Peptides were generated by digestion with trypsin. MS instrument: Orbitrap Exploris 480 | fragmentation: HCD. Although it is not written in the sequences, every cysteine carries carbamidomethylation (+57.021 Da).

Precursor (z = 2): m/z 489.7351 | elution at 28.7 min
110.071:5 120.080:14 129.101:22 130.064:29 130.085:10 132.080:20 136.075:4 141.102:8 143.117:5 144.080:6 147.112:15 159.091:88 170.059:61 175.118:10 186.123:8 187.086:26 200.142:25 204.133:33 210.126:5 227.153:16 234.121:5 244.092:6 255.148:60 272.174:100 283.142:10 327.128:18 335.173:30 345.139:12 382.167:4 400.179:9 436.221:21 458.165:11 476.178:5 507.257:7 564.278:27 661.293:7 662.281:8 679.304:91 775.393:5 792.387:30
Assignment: WIDGATMGK
Posterior probability: 99%
Mods: none | Intensity explained: 59% | Measured neutral mass: 977.456 Da
Labelled peaks:
110.071 5 ?
120.080 14 ?
129.101 22 y1-H2O
130.064 29 ?
130.085 10 y1-NH3
132.080 20 ?
136.075 4 ?
141.102 8 ?
143.117 5 ?
144.080 6 ?
147.112 15 y1
159.091 88 immonium W
170.059 61 ?
175.118 10 ?
186.123 8 y2-H2O
187.086 26 ?
200.142 25 ?
204.133 33 y2
210.126 5 ?
227.153 16 ?
234.121 5 ?
244.092 6 internal-DGA
255.148 60 ?
272.174 100 a2
283.142 10 ?
327.128 18 ?
335.173 30 y3
345.139 12 internal-DGAT
382.167 4 ?
400.179 9 ?
436.221 21 y4
458.165 11 ?
476.178 5 ?
507.257 7 y5
564.278 27 y6
661.293 7 y7-H2O
662.281 8 y7-NH3
679.304 91 y7
775.393 5 ?
792.387 30 y8